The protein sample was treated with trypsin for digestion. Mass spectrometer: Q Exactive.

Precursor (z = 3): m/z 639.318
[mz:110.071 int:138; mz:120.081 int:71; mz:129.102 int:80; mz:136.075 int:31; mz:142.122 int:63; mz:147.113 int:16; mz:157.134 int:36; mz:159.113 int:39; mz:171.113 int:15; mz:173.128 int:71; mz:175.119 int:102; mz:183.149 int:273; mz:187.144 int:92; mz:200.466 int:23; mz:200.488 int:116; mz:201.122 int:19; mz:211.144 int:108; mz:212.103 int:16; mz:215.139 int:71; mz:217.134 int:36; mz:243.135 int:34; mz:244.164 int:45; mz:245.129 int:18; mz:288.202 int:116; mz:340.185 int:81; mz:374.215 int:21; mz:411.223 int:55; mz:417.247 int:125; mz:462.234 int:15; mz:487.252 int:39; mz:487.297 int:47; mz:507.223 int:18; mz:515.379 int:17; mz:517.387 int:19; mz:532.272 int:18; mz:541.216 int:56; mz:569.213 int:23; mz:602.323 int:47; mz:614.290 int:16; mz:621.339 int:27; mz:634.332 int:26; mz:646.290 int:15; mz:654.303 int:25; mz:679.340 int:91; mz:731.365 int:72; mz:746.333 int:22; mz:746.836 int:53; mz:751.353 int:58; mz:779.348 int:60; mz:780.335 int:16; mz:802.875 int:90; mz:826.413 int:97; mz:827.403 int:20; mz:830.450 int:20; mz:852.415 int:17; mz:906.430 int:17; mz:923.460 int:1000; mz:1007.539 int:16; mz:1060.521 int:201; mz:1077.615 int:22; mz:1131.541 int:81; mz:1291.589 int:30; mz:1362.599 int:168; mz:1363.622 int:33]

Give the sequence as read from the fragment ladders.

The precursor ion at m/z 639.318 carries charge 3+, so its neutral mass is 1914.932 Da.

The y series goes from the C-terminus, and its starting value is water plus a proton (19.018):
y1 175.119: +156.101 = R
y2 288.202: +113.083 = L/I
y3 417.247: +129.045 = E
y4 532.272: +115.025 = D
y5 679.340: +147.068 = F
y6 826.413: +147.073 = F
y7 923.460: +97.047 = P
y8 1060.521: +137.061 = H
y9 1131.541: +71.020 = A
y10 1291.589: +160.048 = C(+57.02)
MH+ minus the last y ion: 624.35 = an open gap

What the steps support is [624.35]C[Carbamidomethyl]AHPFFDELR; they leave the rest open. Any L could be I.

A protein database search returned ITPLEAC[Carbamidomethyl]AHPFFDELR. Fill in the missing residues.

- ITPLEA: calculated 624.348, observed 624.35
The whole peptide comes to 1914.930 Da, against 1914.932 measured.

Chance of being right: 99%
Fragment ions:
175.12,y(1)
288.20,y(2)
417.25,y(3)
532.27,y(4)
679.34,y(5)
826.41,y(6)
923.46,y(7)
462.23,y(7)++
1060.52,y(8)
1131.54,y(9)
1291.59,y(10)
646.29,y(10)++
746.33,y(12)++
802.88,y(13)++
215.14,b(2)
906.43,y(7)-NH3
187.14,a(2)
183.15,internal PL-CO
211.14,internal PL
217.13,internal PF-CO
243.14,internal LE
245.13,internal PF
340.19,internal PLE
411.22,internal PLEA
507.22,internal PFFD
110.07,imm H
120.08,imm F